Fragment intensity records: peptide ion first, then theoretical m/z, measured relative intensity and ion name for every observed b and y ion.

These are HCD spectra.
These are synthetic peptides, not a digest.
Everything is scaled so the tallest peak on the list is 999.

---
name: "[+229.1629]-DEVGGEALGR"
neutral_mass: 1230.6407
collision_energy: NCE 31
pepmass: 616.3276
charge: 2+
peak_mz: [175.119, 345.197, 416.262, 474.240, 573.308, 659.347, 758.416, 816.394, 887.431]
RelativeIntensity: [749, 749, 749, 749, 500, 500, 500, 749, 999]
ann: ["y_1", "b_1", "y_4", "b_2", "b_3", "y_7", "y_8", "b_6", "b_7"]

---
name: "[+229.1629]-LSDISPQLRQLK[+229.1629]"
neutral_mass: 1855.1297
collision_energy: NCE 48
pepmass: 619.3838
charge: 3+
peak_mz: [343.254, 376.276, 387.263, 430.286, 489.360, 545.313, 556.361, 599.877, 617.418, 620.367, 656.419, 658.397, 745.429, 842.482, 970.541, 1083.625, 1111.715, 1198.747]
RelativeIntensity: [260, 500, 10, 110, 220, 999, 40, 20, 120, 20, 60, 200, 260, 10, 30, 10, 20, 20]
ann: ["b_1", "y_1", "y_4^2+", "b_2", "y_2", "b_3", "y_7^2+", "y_8^2+", "y_3", "b_9^2+", "y_9^2+", "b_4", "b_5", "b_6", "b_7", "b_8", "y_7", "y_8"]

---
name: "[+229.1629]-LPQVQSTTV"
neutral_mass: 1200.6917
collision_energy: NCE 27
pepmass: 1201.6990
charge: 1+
peak_mz: [343.254, 440.307, 535.272, 568.366, 634.341, 667.434, 795.493, 859.452, 882.525, 983.572, 1084.620]
RelativeIntensity: [529, 30, 40, 230, 40, 480, 430, 999, 240, 290, 230]
ann: ["b_1", "b_2", "y_5", "b_3", "y_6", "b_4", "b_5", "y_8", "b_6", "b_7", "b_8"]

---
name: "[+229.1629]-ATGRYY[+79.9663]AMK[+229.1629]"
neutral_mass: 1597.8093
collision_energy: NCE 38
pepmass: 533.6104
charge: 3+
peak_mz: [301.207, 308.192, 376.276, 389.724, 402.255, 459.276, 511.239, 578.353, 612.278, 649.812, 821.383, 984.446]
RelativeIntensity: [270, 599, 999, 90, 200, 200, 100, 639, 80, 100, 190, 80]
ann: ["b_1", "b_4^2+", "y_1", "b_5^2+", "b_2", "b_3", "b_6^2+", "y_3", "b_8^2+", "y_8^2+", "y_4", "y_5"]

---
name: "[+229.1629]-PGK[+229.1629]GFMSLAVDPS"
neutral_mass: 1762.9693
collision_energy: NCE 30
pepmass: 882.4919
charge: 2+
peak_mz: [203.103, 318.130, 538.820, 582.336, 638.878, 674.397, 723.931, 781.444, 829.971, 1347.786, 1446.854, 1561.881]
RelativeIntensity: [140, 50, 30, 70, 140, 350, 200, 999, 10, 20, 10, 20]
ann: ["y_2", "y_3", "b_6^2+", "b_7^2+", "b_8^2+", "b_9^2+", "b_10^2+", "b_11^2+", "b_12^2+", "b_9", "b_10", "b_11"]

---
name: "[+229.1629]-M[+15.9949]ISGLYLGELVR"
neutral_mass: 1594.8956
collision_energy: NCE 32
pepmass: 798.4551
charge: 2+
peak_mz: [175.119, 377.206, 387.271, 490.290, 573.336, 577.322, 634.343, 686.420, 747.427, 849.483, 910.491, 962.567, 1019.588, 1023.575, 1080.596, 1106.620, 1209.639, 1219.704, 1322.723, 1421.791]
RelativeIntensity: [999, 589, 470, 210, 270, 140, 70, 160, 290, 200, 270, 200, 380, 170, 100, 849, 340, 759, 150, 170]
ann: ["y_1", "b_1", "y_3", "b_2", "y_5", "b_3", "b_4", "y_6", "b_5", "y_7", "b_6", "y_8", "y_9", "b_7", "b_8", "y_10", "b_9", "y_11", "b_10", "b_11"]

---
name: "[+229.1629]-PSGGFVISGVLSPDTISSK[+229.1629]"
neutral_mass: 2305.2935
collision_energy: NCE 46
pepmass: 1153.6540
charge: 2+
peak_mz: [376.276, 414.255, 463.308, 471.276, 528.298, 550.340, 663.424, 675.366, 764.472, 774.435, 887.519, 974.551, 976.551, 1031.572, 1130.641]
RelativeIntensity: [300, 250, 300, 250, 609, 420, 110, 999, 120, 749, 240, 150, 110, 250, 80]
ann: ["y_1", "b_2", "y_2", "b_3", "b_4", "y_3", "y_4", "b_5", "y_5", "b_6", "b_7", "b_8", "y_7", "b_9", "b_10"]

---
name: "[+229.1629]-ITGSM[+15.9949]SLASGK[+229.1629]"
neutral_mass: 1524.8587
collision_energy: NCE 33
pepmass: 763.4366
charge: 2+
peak_mz: [343.254, 376.276, 433.297, 444.302, 520.329, 588.355, 591.366, 704.450, 791.482, 1183.619]
RelativeIntensity: [999, 250, 250, 500, 500, 250, 500, 250, 250, 250]
ann: ["b_1", "y_1", "y_2", "b_2", "y_3", "b_4", "y_4", "y_5", "y_6", "y_10"]

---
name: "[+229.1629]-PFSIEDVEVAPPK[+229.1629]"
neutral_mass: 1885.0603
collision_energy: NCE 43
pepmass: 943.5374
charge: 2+
peak_mz: [327.223, 376.276, 473.328, 474.291, 561.323, 570.381, 641.418, 674.407, 740.487, 803.450, 869.529, 918.477, 1017.545, 1146.588, 1245.656, 1316.694]
RelativeIntensity: [30, 999, 619, 250, 450, 789, 140, 150, 10, 140, 10, 569, 150, 270, 60, 20]
ann: ["b_1", "y_1", "y_2", "b_2", "b_3", "y_3", "y_4", "b_4", "y_5", "b_5", "y_6", "b_6", "b_7", "b_8", "b_9", "b_10"]

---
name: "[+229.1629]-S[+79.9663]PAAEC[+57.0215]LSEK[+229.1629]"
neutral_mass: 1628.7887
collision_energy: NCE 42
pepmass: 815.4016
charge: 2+
peak_mz: [376.276, 397.169, 494.221, 505.318, 565.258, 592.350, 617.321, 636.296, 705.434, 765.338, 865.465, 994.508, 1065.545, 1136.582, 1233.635]
RelativeIntensity: [999, 819, 20, 340, 100, 599, 20, 60, 220, 30, 240, 110, 120, 60, 160]
ann: ["y_1", "b_1", "b_2", "y_2", "b_3", "y_3", "y_9^2+", "b_4", "y_4", "b_5", "y_5", "y_6", "y_7", "y_8", "y_9"]

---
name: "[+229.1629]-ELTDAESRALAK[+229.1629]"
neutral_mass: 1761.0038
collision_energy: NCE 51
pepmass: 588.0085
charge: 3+
peak_mz: [359.213, 376.276, 437.787, 447.313, 472.297, 537.827, 560.397, 566.296, 573.345, 631.434, 688.371, 759.409, 888.451, 975.483]
RelativeIntensity: [819, 420, 90, 500, 320, 40, 190, 40, 150, 180, 999, 210, 120, 40]
ann: ["b_1", "y_1", "y_6^2+", "y_2", "b_2", "y_8^2+", "y_3", "b_8^2+", "b_3", "y_4", "b_4", "b_5", "b_6", "b_7"]

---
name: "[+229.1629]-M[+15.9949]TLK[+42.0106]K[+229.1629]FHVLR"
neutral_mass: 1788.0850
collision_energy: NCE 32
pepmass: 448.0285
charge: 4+
peak_mz: [175.119, 262.669, 288.203, 336.203, 343.557, 377.206, 387.271, 400.259, 437.954, 468.281, 471.636, 478.253, 514.832, 524.330, 559.854, 591.337, 599.885, 633.388, 656.427, 671.399, 706.951]
RelativeIntensity: [300, 390, 290, 160, 90, 60, 959, 180, 899, 100, 170, 340, 749, 999, 400, 130, 729, 240, 70, 360, 100]
ann: ["y_1", "y_4^2+", "y_2", "y_5^2+", "y_6^3+", "b_1", "y_3", "y_7^3+", "y_8^3+", "b_7^3+", "y_9^3+", "b_2", "y_6^2+", "y_4", "b_5^2+", "b_3", "y_7^2+", "b_6^2+", "y_8^2+", "y_5", "y_9^2+"]

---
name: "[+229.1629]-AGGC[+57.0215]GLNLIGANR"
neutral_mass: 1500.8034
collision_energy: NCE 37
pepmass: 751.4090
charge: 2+
peak_mz: [175.119, 289.162, 301.207, 358.229, 360.199, 415.250, 417.220, 530.305, 575.281, 632.302, 643.389, 745.386, 757.432, 859.429, 870.516, 927.537, 972.513, 1085.598, 1087.568, 1142.619, 1144.589, 1201.611, 1213.656, 1327.699]
RelativeIntensity: [889, 130, 639, 250, 90, 190, 470, 240, 230, 619, 160, 370, 140, 999, 50, 150, 490, 160, 70, 90, 100, 400, 50, 190]
ann: ["y_1", "y_2", "b_1", "b_2", "y_3", "b_3", "y_4", "y_5", "b_4", "b_5", "y_6", "b_6", "y_7", "b_7", "y_8", "y_9", "b_8", "b_9", "y_10", "b_10", "y_11", "y_12", "b_11", "b_12"]

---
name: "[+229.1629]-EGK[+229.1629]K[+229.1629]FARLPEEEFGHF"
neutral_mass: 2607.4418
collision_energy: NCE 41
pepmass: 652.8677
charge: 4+
peak_mz: [166.086, 303.145, 359.213, 360.167, 387.250, 416.234, 450.290, 502.324, 507.235, 540.018, 565.879, 572.369, 615.384, 639.413, 658.398, 674.931, 701.412, 750.435, 752.982, 769.442, 922.572, 987.093, 1051.614]
RelativeIntensity: [350, 909, 250, 240, 30, 50, 40, 280, 70, 50, 60, 40, 340, 80, 569, 130, 999, 320, 120, 549, 80, 140, 230]
ann: ["y_1", "y_2", "b_1", "y_3", "b_3^2+", "b_2", "b_6^3+", "b_7^3+", "y_4", "b_8^3+", "b_4^2+", "b_9^3+", "b_10^3+", "b_5^2+", "b_11^3+", "b_6^2+", "b_12^3+", "b_13^3+", "b_7^2+", "b_14^3+", "b_10^2+", "b_11^2+", "b_12^2+"]